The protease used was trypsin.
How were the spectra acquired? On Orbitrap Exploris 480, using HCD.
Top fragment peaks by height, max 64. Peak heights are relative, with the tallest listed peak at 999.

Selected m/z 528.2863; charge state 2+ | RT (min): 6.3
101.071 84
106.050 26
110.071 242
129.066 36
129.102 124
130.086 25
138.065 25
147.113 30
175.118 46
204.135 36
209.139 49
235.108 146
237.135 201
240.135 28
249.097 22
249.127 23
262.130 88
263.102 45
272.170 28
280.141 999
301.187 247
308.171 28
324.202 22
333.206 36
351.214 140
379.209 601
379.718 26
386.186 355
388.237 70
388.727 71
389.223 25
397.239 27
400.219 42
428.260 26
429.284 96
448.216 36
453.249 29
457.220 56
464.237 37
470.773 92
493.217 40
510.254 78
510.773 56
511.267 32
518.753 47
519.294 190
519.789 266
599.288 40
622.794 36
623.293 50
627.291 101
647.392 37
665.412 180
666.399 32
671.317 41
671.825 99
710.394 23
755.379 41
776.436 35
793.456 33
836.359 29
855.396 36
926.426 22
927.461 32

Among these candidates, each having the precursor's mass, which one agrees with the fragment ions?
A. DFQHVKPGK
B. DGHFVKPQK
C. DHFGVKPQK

It is A, DFQHVKPGK.

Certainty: very high, 99%
Peak identities:
y3	301.187
imm(H)	110.071
y6	665.412
a2	235.108
y1-H2O	129.102
b5	627.291
y4	429.284
y8^2+	470.773
imm(Q)	101.071
y7-NH3^2+	388.727
b2	263.102
b6	755.379
y6^2+	333.206
y2	204.135
y7-NH3	776.436
y7	793.456
y1	147.113
y7^2+	397.239
y1-NH3	130.086